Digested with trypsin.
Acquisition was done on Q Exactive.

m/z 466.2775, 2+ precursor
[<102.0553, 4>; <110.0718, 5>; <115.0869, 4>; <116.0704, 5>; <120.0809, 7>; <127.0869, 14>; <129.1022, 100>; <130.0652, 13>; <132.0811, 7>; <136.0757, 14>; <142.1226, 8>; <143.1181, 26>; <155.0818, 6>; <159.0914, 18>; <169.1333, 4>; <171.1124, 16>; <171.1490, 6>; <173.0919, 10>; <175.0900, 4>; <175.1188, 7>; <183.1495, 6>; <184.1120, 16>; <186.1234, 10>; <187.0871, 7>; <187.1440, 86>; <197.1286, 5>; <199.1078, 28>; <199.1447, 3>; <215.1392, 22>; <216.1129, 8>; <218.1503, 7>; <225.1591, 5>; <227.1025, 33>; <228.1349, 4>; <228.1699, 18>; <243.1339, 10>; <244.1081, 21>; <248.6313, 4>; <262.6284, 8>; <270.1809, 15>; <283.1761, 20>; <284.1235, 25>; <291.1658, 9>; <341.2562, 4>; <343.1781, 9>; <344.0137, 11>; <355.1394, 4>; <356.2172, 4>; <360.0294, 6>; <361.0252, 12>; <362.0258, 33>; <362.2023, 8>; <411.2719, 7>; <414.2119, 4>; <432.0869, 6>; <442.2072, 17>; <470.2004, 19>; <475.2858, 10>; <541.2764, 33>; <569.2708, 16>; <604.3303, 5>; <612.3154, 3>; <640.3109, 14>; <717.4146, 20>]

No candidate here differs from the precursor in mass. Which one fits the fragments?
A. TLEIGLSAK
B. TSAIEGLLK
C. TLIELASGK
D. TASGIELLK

Candidate C.

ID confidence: 0.99
Identified fragments: 129.1022: y1-H2O+; 187.1440: a2+; 215.1392: b2+; 717.4146: y7+; 186.1234: y2-H2O+; 173.0919: y4-NH3++; 475.2858: y5+; 291.1658: y3+; 362.2023: y4+; 604.3303: y6+; 197.1286: b2-H2O+; 102.0553: immonium E